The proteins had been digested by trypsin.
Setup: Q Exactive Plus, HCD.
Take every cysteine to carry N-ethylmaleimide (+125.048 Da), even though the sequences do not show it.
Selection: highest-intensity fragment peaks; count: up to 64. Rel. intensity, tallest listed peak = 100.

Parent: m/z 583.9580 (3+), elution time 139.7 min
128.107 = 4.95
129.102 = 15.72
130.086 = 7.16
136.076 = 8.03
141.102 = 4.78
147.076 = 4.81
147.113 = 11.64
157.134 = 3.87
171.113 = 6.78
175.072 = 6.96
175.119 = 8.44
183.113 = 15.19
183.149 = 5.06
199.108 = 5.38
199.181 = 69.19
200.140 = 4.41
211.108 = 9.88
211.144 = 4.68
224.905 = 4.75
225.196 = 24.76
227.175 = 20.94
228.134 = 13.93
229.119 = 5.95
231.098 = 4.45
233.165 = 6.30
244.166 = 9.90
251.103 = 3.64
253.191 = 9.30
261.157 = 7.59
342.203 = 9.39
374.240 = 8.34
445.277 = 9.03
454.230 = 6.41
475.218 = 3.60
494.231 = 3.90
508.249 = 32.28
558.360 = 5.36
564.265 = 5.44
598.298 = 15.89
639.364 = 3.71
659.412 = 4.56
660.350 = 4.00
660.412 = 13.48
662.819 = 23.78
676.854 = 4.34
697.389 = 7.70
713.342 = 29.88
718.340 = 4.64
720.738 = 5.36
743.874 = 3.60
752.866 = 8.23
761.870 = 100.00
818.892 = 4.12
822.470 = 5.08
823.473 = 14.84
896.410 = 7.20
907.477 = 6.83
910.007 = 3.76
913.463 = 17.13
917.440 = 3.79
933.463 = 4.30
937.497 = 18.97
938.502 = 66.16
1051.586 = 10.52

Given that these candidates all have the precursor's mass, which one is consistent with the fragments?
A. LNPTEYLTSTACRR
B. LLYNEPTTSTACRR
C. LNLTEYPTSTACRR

LNPTEYLTSTACRR, candidate A. For the b and y ions, the match counts are 8 for A, 3 for B and 4 for C.

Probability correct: 99%
Peaks accounted for: 175.119: y1+; 598.298: y9++; 662.819: y10++; 713.342: y11++; 761.870: y12++; 818.892: y13++; 228.134: b2+; 718.340: b6+; 508.249: y8-NH3++; 752.866: y12-H2O++; 211.108: b2-NH3+; 200.140: a2+; 136.076: immonium Y